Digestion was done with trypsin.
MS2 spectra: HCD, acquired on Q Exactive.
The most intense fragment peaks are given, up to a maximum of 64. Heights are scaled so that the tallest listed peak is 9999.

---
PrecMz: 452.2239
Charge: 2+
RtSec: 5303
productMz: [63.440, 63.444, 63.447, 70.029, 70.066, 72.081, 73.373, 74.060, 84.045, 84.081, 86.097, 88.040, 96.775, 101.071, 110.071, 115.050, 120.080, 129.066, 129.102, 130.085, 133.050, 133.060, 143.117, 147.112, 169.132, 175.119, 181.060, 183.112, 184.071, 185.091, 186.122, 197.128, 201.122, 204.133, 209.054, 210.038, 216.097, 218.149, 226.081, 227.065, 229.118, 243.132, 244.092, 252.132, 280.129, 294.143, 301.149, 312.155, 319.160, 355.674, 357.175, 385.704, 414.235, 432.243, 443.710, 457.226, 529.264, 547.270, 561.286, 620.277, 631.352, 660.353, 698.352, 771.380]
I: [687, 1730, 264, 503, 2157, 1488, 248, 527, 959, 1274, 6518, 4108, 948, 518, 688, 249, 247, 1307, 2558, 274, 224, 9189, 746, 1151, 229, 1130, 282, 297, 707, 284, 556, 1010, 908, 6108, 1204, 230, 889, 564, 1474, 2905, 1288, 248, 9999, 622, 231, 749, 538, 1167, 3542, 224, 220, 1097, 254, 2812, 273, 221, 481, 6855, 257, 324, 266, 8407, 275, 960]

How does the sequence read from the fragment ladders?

Precursor neutral mass is 902.433 Da (m/z 452.2239, charge state 2+).

Stepping through the y ions from the C-terminus, beginning from water plus a proton (19.018):
y1 147.112: +128.094 = K
y2 204.133: +57.021 = G
y3 319.160: +115.027 = D
y4 432.243: +113.083 = L/I
y5 547.270: +115.027 = D
y6 660.353: +113.083 = L/I
Final y -> MH+: 243.09 = a mass that would fit D + Q, or E + N, or G + W

b series, N-terminal residue first, counted from a proton (1.007):
b2 244.092: +243.085 = a mass that would fit D + Q, or E + N, or G + W
b3 357.175: +113.083 = L/I

Together the steps give (243.085 Da)LDLDGK, with each open stretch written as its mass. L = Leu or Ile.

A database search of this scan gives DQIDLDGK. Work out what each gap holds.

DQ accounts for the 243.085 gap (calc. 243.086).
The peptide's calculated mass is 902.435 Da.

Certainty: very strong
Peak labels:
147.11 y1+
204.13 y2+
319.16 y3+
432.24 y4+
547.27 y5+
660.35 y6+
244.09 b2+
357.18 b3+
129.10 y1-H2O+
130.09 y1-NH3+
186.12 y2-H2O+
301.15 y3-H2O+
414.24 y4-H2O+
529.26 y5-H2O+
771.38 y7-NH3+
385.70 y7-H2O++
226.08 b2-H2O+
227.07 b2-NH3+
88.04 a1+
216.10 a2+
443.71 p-NH3++
201.12 internal ID-CO
229.12 internal ID
457.23 internal IDLD
84.05 imm. Q-NH3
84.08 imm. K-NH3
86.10 imm. L/I
101.07 imm. Q